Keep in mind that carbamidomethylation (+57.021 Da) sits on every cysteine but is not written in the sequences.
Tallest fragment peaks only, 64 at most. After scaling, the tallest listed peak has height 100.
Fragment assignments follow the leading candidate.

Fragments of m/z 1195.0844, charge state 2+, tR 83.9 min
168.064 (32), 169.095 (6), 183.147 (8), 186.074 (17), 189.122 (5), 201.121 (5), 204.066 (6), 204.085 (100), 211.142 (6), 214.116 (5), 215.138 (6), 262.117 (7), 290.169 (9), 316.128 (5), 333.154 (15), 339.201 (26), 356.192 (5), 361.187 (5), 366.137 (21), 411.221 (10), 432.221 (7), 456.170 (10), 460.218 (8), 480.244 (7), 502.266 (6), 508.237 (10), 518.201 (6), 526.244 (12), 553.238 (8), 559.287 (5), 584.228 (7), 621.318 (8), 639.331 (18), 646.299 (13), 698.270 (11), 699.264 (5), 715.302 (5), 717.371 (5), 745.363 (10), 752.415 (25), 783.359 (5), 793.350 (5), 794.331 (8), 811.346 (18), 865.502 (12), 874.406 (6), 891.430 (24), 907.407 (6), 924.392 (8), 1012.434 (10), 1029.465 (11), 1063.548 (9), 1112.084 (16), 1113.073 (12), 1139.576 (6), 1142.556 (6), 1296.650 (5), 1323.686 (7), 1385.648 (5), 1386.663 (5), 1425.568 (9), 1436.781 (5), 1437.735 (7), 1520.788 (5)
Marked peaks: y2+ +WQ = 333.154, y4+ +YG = 553.238, y7+ +PLQ = 891.430, b9+ = 1029.465, b10+ +L = 1142.556, b12+ +WG = 1385.648, y2-NH3+ = 316.128, y7-NH3+ = 874.406, b9-NH3+ = 1012.434, b12+ isotope = 1386.663
Peptide: FAPDNEQNILWGLPLQYGWQ
Reliability: 90%
Alternatives: none close
Mods: none | Intensity explained: 14% | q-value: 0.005 | From protein: Protein LEG1 homolog (LEG1, Q6P5S2) | Organism: Homo sapiens | Stretches of unproven order: F1-I9, W11-G12, P14-Q16, Y17-G18, W19-Q20

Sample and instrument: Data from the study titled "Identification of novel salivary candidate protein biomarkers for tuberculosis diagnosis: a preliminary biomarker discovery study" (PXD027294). The sample material stems from Homo sapiens. Saliva from people presenting with symptoms suggestive of tuberculosis was profiled by label-free shotgun proteomics to find candidate diagnostic protein biomarkers. Eleven confirmed TB cases were age-matched with eleven patients with other respiratory diseases, and pooled TB and non-TB samples were also run. Sample conditions: material: saliva. Protein digestion was performed with trypsin. MS instrument: Q Exactive | fragmentation: HCD.